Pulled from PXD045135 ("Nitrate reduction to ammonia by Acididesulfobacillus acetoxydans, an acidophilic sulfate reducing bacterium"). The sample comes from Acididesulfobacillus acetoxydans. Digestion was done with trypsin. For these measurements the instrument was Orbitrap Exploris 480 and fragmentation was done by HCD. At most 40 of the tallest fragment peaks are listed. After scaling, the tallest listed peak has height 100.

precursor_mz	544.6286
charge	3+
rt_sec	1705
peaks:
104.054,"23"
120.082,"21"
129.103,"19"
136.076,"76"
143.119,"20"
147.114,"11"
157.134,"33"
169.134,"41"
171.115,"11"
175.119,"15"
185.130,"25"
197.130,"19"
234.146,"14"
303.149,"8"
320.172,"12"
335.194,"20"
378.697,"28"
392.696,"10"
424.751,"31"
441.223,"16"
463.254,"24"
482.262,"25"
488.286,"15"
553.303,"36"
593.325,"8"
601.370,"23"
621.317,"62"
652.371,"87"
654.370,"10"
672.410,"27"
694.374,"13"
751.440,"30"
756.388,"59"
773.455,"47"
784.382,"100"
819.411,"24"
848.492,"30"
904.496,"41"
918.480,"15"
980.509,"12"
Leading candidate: YRPFGYPVVAFTSK, 99%
Modifications: none
Chemical formula: C80H114N18O19
Precursor mass error: +8.1 ppm
Intensity explained: 68%
Organism: Acididesulfobacillus acetoxydans
Precursor neutral mass: 1630.864 Da
Assigned peaks:
120.082,Imm-F
129.103,y1-H2O+
136.076,Imm-Y
143.119,internal VA-CO
147.114,y1+
169.134,internal PV-CO
171.115,internal VA
197.130,internal PV
234.146,y2+
303.149,b2-NH3+
320.172,b2+
335.194,y3+
392.696,b6++
424.751,y8++
441.223,b7++
482.262,y4+
553.303,y5+
593.325,a5+
621.317,b5+
652.371,y6+
751.440,y7+
756.388,a6+
784.382,b6+
848.492,y8+
980.509,b8+
Probably mixed in: ALMTALEIAR, 2+, precursor 544.81. Ions: y1+ 175.119, b2+ 185.130, y4+ 488.286, y5+ 601.370, y6+ 672.410, y7+ 773.455, y8+ 904.496